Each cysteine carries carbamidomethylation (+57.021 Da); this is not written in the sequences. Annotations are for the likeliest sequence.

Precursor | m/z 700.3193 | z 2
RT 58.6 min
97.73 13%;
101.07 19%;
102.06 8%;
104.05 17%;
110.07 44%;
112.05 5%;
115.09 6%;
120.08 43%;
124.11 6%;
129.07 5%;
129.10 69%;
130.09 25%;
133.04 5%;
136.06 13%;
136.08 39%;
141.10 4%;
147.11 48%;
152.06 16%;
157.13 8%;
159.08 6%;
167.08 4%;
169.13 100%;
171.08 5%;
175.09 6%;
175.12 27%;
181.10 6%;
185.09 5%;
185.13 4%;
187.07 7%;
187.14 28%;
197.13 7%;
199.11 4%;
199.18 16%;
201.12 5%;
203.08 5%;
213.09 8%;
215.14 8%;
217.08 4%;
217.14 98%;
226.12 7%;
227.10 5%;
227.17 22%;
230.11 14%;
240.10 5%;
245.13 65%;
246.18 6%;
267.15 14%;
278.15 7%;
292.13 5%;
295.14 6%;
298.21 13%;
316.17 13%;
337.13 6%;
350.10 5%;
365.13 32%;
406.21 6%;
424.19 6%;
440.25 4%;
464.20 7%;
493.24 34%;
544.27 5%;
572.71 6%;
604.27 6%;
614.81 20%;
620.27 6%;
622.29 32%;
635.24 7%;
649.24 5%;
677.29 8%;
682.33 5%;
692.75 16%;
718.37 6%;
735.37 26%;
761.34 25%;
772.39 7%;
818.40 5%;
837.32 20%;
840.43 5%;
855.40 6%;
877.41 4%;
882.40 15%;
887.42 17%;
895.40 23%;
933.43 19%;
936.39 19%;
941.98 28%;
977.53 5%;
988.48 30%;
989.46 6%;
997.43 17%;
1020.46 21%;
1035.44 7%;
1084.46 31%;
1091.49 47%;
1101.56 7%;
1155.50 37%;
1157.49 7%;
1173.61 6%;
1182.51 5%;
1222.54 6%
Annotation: 147.11 y1+ +K; 246.18 y2+ +V; 406.21 y3+ +C; 493.24 y4+ +S; 622.29 y5+ +E; 735.37 y6+ +I; 882.40 y7+ +M[Oxidation]; 997.43 y8+ +D; 1084.46 y9+ +S; 1155.50 y10+ +A; 245.13 b2+ +LM; 316.17 b3+ +A; 129.10 y1-H2O+; 130.09 y1-NH3+; 604.27 y5-H2O+; 933.43 y8-CH4SO+; 1020.46 y9-CH4SO+; 1222.54 y11-CH4SO+; 217.14 a2+; 350.10 internal-SDM[Oxidation]; 102.06 imm(E); 104.05 imm(M); 133.04 imm(C(cam))
Likeliest peptide: LMASDM[Oxidation]IESCVK (prob. 99%)
Calculated mass: 1398.6193 Da
Error: +3.4 ppm
Backbone bonds with an ion: 10 of 11
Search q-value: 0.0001
Protein's organism: Mus musculus
Measured neutral mass: 1398.624 Da

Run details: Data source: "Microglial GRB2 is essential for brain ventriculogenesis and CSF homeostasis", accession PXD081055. The sample under study is from Mus musculus. Sample details: material: whole brain; genotype: wild type (Grb2 fl/fl control). Digestion: trypsin. The measurements used Q Exactive Plus as the mass spectrometer and HCD for fragmentation.